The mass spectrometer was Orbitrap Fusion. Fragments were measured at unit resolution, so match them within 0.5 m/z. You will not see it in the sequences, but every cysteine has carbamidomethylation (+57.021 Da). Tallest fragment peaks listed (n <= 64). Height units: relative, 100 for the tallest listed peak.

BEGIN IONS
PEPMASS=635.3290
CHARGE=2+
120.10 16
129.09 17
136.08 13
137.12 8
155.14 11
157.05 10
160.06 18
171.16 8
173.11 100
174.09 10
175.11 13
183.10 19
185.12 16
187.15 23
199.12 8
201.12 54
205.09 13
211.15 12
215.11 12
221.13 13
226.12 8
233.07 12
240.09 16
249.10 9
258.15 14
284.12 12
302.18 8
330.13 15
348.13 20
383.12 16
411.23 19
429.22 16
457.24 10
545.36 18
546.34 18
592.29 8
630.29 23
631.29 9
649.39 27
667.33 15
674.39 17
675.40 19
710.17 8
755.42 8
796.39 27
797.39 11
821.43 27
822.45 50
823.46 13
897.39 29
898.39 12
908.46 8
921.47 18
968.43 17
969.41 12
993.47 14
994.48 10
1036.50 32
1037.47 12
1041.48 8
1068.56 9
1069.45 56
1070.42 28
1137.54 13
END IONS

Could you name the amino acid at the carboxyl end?
The residue is arginine (R).

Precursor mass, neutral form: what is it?
A neutral mass of 1268.643 Da follows from (m/z − 1.00728) × 2.

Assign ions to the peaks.
185.12 is y1 +R[Label:13C(6)15N(4)]; 429.22 is y3 +PF; 592.29 is y4 +Y; 649.39 is y5 +G; 796.39 is y6 +F; 897.39 is y7 +T; 968.43 is y8 +A; 1069.45 is y9 +T; 201.12 is b2 +TV; 302.18 is b3 +T; 411.23 is y3-H2O; 183.10 is b2-H2O; 284.12 is b3-H2O; 173.11 is a2; 120.10 is immonium F; 136.08 is immonium Y; 797.39 is y6 13C; 898.39 is y7 13C; 969.41 is y8 13C; 1070.42 is y9 13C

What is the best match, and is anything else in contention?
#1 TVTATFGYPFR[Label:13C(6)15N(4)]: very strong

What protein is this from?
Synaptophysin-like protein 1 (SYPL1, Q16563), residues 73 to 83.

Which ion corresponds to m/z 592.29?
The peak at m/z 592.29 belongs to y4, i.e. the last 4 residues (YPFR), charge 1+.